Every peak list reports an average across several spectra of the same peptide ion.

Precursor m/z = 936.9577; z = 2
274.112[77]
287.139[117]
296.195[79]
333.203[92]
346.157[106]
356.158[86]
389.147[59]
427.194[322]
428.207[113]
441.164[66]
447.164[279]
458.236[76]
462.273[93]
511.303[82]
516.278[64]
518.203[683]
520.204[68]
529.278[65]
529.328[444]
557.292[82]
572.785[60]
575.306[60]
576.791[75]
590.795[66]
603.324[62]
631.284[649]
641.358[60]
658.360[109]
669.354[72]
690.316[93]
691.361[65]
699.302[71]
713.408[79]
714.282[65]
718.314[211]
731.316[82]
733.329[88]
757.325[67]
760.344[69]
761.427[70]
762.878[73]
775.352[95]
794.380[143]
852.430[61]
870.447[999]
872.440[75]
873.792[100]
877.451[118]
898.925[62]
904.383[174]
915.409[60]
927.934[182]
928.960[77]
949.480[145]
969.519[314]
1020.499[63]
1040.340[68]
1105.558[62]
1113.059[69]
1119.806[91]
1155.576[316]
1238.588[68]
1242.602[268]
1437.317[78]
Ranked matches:
1. (+42.01)-MIC(+57.02)AISGEVPDEPVVSK | 99%
Modifications: acetylation on the N-terminus and carbamidomethylation on C3
Calculated mass: 1871.9009 Da
Explained intensity: 61%
Order not fixed by the main ion series: M1-I2, P10-D11, P13-V14, V15-K17
Marked peaks: 287.139 -> b2; 296.195 -> internal PVV; 333.203 -> y3; 447.164 -> b3; 458.236 -> internal IC(+57.02)AI; 518.203 -> b4; 529.328 -> y5; 631.284 -> b5; 641.358 -> y6-NH3; 658.360 -> y6; 669.354 -> y13-H2O++; 690.316 -> a6; 718.314 -> b6; 757.325 -> b7-H2O; 775.352 -> b7; 852.430 -> y8-H2O; 870.447 -> y8; 904.383 -> b8; 927.934 -> precursor-H2O++; 969.519 -> y9; 1155.576 -> y11; 1242.602 -> y12

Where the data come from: The biological material was derived from Zea mays. Ion dissociation was performed by CID.